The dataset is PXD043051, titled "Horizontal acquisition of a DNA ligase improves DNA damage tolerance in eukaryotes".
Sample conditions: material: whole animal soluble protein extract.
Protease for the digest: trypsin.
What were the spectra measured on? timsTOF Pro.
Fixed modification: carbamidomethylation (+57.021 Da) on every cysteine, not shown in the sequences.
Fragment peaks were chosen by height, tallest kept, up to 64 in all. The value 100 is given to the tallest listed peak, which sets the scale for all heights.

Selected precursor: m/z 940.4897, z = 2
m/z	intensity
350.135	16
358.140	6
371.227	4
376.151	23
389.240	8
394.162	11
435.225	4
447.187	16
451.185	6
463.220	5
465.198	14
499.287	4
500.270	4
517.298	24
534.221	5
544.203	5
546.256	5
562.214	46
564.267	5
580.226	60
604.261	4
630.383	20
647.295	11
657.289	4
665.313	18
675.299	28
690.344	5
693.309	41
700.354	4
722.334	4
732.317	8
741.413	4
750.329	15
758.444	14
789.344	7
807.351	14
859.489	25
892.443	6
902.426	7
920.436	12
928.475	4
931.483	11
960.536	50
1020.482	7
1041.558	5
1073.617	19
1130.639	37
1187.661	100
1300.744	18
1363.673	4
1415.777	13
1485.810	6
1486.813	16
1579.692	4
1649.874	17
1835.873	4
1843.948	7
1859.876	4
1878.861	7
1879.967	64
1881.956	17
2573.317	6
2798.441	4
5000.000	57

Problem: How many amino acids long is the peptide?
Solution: 17 amino acid residues.

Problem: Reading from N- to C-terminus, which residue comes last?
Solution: Lysine, K.

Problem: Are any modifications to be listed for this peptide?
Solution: None.

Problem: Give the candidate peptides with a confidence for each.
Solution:
  ETYADIGGLTTQIQEIK | near certain

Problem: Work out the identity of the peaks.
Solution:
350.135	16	int(YAD)
358.140	6	unknown
371.227	4	y3-H2O
376.151	23	b3-H2O
389.240	8	y3
394.162	11	b3
435.225	4	unknown
447.187	16	b4-H2O
451.185	6	int(TYAD)
463.220	5	int(YADI)
465.198	14	b4
499.287	4	y4-H2O
500.270	4	y4-NH3
517.298	24	y4
534.221	5	unknown
544.203	5	unknown
546.256	5	unknown
562.214	46	b5-H2O
564.267	5	unknown
580.226	60	b5
604.261	4	unknown
630.383	20	y5
647.295	11	unknown
657.289	4	unknown
665.313	18	a6
675.299	28	b6-H2O
690.344	5	unknown
693.309	41	b6
700.354	4	unknown
722.334	4	a7
732.317	8	b7-H2O
741.413	4	y6-NH3
750.329	15	b7
758.444	14	y6
789.344	7	b8-H2O
807.351	14	b8
859.489	25	y7
892.443	6	a9
902.426	7	b9-H2O
920.436	12	b9
928.475	4	unknown
931.483	11	precursor-H2O²⁺
960.536	50	y8
1020.482	7	unknown
1041.558	5	unknown
1073.617	19	y9
1130.639	37	y10
1187.661	100	y11
1300.744	18	y12
1363.673	4	b13
1415.777	13	y13
1485.810	6	unknown
1486.813	16	y14
1579.692	4	unknown
1649.874	17	y15
1835.873	4	unknown
1843.948	7	unknown
1859.876	4	unknown
1878.861	7	unknown
1879.967	64	precursor
1881.956	17	unknown
2573.317	6	unknown
2798.441	4	unknown
5000.000	57	unknown

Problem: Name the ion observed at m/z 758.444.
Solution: That peak, m/z 758.444, is y6: the last 6 residues (QIQEIK), charge 1+.